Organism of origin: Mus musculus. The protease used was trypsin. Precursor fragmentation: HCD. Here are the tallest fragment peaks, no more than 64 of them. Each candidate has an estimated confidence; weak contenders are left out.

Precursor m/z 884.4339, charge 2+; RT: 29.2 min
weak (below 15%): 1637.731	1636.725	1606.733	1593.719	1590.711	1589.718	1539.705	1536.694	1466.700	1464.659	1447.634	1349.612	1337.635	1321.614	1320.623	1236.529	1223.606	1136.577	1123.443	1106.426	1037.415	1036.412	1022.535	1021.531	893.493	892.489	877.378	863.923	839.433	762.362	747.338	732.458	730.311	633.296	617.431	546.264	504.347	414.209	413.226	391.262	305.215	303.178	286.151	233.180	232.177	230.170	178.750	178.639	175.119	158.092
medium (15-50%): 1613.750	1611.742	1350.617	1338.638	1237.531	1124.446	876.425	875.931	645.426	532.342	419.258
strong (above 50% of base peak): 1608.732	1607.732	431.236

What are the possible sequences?
[TMTpro]-NLLSC[Carbamidomethyl]ENSDQGAR
Posterior probability: 99%

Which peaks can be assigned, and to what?
431.236 y4, 419.258 b1, 532.342 b2, 645.426 b3, 175.119 y1, 1123.443 y10, 747.338 y7, 1337.635 b9, 1236.529 y11, 158.092 y1-NH3, 414.209 y4-NH3, 732.458 b4, 504.347 a2, 1022.535 b6 13C, 413.226 y4-H2O, 303.178 y3, 305.215 whole tag, 1021.531 b6, 1036.412 y9, 1349.612 y12, 286.151 y3-NH3, 633.296 y6, 391.262 a1, 893.493 b5 13C, 892.489 b5, 546.264 y5, 730.311 y7-NH3, 617.431 a3, 1106.426 y10-NH3